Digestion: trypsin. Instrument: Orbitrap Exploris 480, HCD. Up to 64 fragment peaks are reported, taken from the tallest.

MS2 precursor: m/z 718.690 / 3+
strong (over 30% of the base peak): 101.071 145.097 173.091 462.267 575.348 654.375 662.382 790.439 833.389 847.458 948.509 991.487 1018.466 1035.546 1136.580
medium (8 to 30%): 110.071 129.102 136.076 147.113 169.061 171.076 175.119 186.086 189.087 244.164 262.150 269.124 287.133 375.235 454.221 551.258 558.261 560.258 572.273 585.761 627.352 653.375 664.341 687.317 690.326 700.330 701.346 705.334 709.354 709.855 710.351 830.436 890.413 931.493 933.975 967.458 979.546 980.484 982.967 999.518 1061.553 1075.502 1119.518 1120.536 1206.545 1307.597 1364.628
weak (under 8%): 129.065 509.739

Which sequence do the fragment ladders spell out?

The precursor has m/z 718.690 and charge 3+, which gives a neutral mass of 2153.048 Da.

For the y series, read from the C-terminus and start from water plus a proton (19.018):
y1 175.119: +156.101 = R
y2 262.150: +87.031 = S
y3 375.235: +113.085 = L/I
y4 462.267: +87.032 = S
y5 575.348: +113.081 = L/I
y6 662.382: +87.034 = S
y7 790.439: +128.057 = Q
y8 847.458: +57.019 = G
y9 948.509: +101.051 = T
y10 1035.546: +87.037 = S
y11 1136.580: +101.034 = T
Going from the last y ion to the whole peptide (MH+): 1017.48 = an unresolved gap

b ladder, starting at 1.007 for a proton, read from the N-terminus:
b2 173.091: +172.084 = perhaps A + T (order unknown)
b? 558.261: +385.170 = an unresolved gap
b? 705.334: +147.073 = F
b? 833.389: +128.055 = Q
b? 890.413: +57.024 = G
b? 1018.466: +128.053 = Q
b? 1119.518: +101.052 = T
b? 1206.545: +87.027 = S
b? 1307.597: +101.052 = T
b? 1364.628: +57.031 = G

What the steps support is [172.084 Da][385.170 Da]FQGQTSTGQSLSLSR; they leave the rest open. Read L as L or I.

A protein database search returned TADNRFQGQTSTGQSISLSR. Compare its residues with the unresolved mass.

TA accounts for the 172.084 gap (calc. 172.085).
DNR accounts for the 385.170 gap (calc. 385.171).
Total: 2153.046 Da calculated, 2153.048 Da from the precursor.

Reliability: 99%
Annotation: 175.119: y(1), 262.150: y(2), 375.235: y(3), 462.267: y(4), 575.348: y(5), 662.382: y(6), 790.439: y(7), 847.458: y(8), 948.509: y(9), 1035.546: y(10), 1136.580: y(11), 933.975: y(17)++, 991.487: y(18)++, 173.091: b(2), 558.261: b(5), 705.334: b(6), 833.389: b(7), 890.413: b(8), 1018.466: b(9), 509.739: b(9)++, 1119.518: b(10), 560.258: b(10)++, 1206.545: b(11), 1307.597: b(12), 1364.628: b(13), 830.436: y(8)-NH3, 931.493: y(9)-NH3, 982.967: y(18)-NH3++, 687.317: b(6)-H2O, 551.258: b(10)-H2O++, 145.097: a(2), 171.076: internal-TS-H2O, 186.086: internal-QG, 189.087: internal-TS, 269.124: internal-GQT-H2O, 287.133: internal-GQT, 101.071: Imm-Q